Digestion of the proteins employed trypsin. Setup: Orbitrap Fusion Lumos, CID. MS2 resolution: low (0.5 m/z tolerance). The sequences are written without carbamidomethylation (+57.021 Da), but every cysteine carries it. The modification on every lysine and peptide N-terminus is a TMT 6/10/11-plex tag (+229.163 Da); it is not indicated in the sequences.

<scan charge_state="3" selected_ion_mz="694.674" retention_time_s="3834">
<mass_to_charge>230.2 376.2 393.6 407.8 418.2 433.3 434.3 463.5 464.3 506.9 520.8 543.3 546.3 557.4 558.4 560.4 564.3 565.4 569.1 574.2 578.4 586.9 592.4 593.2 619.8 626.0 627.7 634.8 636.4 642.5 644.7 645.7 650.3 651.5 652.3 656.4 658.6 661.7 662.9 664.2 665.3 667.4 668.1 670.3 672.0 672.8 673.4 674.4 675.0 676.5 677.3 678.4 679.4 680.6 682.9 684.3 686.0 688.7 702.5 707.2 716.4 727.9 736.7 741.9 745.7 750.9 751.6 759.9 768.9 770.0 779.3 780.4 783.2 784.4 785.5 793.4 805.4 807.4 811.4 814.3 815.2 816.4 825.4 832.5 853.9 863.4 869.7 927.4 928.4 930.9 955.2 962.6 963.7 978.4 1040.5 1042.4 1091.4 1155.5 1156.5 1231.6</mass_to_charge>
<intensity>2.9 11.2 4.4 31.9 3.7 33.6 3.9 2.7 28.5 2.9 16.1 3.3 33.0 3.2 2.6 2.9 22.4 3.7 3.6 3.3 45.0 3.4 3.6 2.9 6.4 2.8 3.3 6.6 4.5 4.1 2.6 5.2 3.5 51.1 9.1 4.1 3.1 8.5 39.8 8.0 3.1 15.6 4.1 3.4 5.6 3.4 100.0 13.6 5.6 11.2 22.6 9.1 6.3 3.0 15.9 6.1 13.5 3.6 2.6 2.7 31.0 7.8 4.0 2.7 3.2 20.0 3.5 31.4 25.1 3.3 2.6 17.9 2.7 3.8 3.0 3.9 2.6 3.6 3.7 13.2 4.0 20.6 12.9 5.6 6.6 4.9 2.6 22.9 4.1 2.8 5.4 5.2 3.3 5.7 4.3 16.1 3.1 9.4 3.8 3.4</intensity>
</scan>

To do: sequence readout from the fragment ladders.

Precursor (3+) at m/z 694.674: neutral mass 2081.000 Da.

Reading from the C-terminal end, the y series starts at water plus a proton (19.018):
y1 376.2: +357.2 = K(+229.16)
y2 433.3: +57.1 = G
y3 564.3: +131.0 = M
y4 651.5: +87.2 = S
y5 780.4: +128.9 = E
y7 1042.4: +262.0 = a gap (could be D + F, or D + M(+15.99), or M + M, or V + Y, in either order)
The gap from the last y ion to the whole peptide (MH+) is 1039.6, which corresponds to a stretch of undetermined residues

Start at 1.007 (a proton) and follow the b series from the N-terminus:
b? 546.3: +545.3 = a gap (could be C(+57.02) + R, after taking off the terminal +229.16, in either order)
b? 677.3: +131.0 = M
b? 814.3: +137.0 = H
b? 1040.5: +226.2 = a gap (could be E + P, or L/I + L/I, in either order)

So far the sequence reads (545.3 Da)MH(226.2 Da)(262.0 Da)ESMGK, with masses in place of the unread parts.

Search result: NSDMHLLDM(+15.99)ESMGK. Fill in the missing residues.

545.3 = (+229.16)-NSD (calculated 545.265)
226.2 = LL (calculated 226.168)
262.0 = DM(+15.99) (calculated 262.062)
Whole peptide: calculated 2081.000 Da, measured 2081.000.

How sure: 99%
What each peak is:
  376.2 y(1)
  433.3 y(2)
  564.3 y(3)
  651.5 y(4)
  780.4 y(5)
  1042.4 y(7)
  634.8 y(9)²⁺
  768.9 y(11)²⁺
  546.3 b(3)
  677.3 b(4)
  814.3 b(5)
  407.8 b(5)²⁺
  1040.5 b(7)
  520.8 b(7)²⁺
  716.4 b(10)²⁺
  759.9 b(11)²⁺
  825.4 b(12)²⁺
  853.9 b(13)²⁺
  750.9 b(11)-H2O²⁺
  816.4 b(12)-H2O²⁺
  464.3 b(6)²⁺ or y(6)²⁺
  578.4 y(8)²⁺ or b(8)²⁺
  927.4 y(6) or b(6)
  1155.5 y(8) or b(8)
  434.3 y(2) 13C
  565.4 y(3) 13C
  652.3 y(4) 13C
  678.4 b(4) 13C
  815.2 b(5) 13C